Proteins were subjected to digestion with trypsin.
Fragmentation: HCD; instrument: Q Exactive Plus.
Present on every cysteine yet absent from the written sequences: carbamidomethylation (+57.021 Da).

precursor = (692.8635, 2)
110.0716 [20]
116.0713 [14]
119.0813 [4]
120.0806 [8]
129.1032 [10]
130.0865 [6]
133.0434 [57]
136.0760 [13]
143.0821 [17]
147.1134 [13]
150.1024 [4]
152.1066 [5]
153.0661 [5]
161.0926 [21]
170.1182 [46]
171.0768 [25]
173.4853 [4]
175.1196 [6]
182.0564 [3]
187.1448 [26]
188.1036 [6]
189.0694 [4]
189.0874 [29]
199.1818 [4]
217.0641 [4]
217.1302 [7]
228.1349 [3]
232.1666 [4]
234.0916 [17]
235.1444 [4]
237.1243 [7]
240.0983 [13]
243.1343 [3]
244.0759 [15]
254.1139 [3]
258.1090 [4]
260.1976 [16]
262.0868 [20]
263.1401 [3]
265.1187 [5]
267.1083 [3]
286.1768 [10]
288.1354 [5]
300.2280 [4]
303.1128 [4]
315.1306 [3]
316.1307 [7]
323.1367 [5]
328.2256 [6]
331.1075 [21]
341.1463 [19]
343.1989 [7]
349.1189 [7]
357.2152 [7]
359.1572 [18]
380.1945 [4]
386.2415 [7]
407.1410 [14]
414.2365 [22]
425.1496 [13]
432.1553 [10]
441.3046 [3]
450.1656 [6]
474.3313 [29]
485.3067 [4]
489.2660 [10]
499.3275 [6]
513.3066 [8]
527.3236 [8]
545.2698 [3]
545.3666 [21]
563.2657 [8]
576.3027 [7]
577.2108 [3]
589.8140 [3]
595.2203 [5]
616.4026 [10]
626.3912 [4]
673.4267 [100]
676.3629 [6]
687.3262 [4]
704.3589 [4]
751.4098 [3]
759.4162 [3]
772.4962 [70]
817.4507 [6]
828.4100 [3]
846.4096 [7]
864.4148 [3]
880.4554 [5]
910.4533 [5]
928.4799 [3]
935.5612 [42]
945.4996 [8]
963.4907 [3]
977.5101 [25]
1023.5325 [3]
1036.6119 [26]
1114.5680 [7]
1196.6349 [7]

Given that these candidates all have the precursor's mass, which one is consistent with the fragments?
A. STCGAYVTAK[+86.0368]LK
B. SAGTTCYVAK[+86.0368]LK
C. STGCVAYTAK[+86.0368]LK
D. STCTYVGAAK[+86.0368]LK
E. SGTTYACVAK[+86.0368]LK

D: STCTYVGAAK[+86.0368]LK.

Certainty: fairly high, 90%
Peak annotations: y1-H2O 129.1032; y1-NH3 130.0865; Imm-C(cam) 133.0434; Imm-Y 136.0760; int. AA 143.0821; y1 147.1134; a2 161.0926; b2-H2O 171.0768; b2 189.0874; int. VGA 228.1349; int. TC-CO 234.0916; int. YV-CO 235.1444; int. TY-CO 237.1243; int. TC-H2O 244.0759; y2 260.1976; int. TC 262.0868; int. YV 263.1401; int. TY 265.1187; int. AK[+86.0368] 286.1768; int. K[+86.0368]L-CO 300.2280; int. K[+86.0368]L 328.2256; b3-H2O 331.1075; b3 349.1189; int. AAK[+86.0368] 357.2152; int. CTY-H2O 407.1410; int. GAAK[+86.0368] 414.2365; int. CTY 425.1496; b4-H2O 432.1553; b4 450.1656; y3 474.3313; y4 545.3666; b10^2+ 563.2657; y10-H2O^2+ 589.8140; b5-H2O 595.2203; y5 616.4026; y6 673.4267; y7 772.4962; y8 935.5612; y9 1036.6119; y10 1196.6349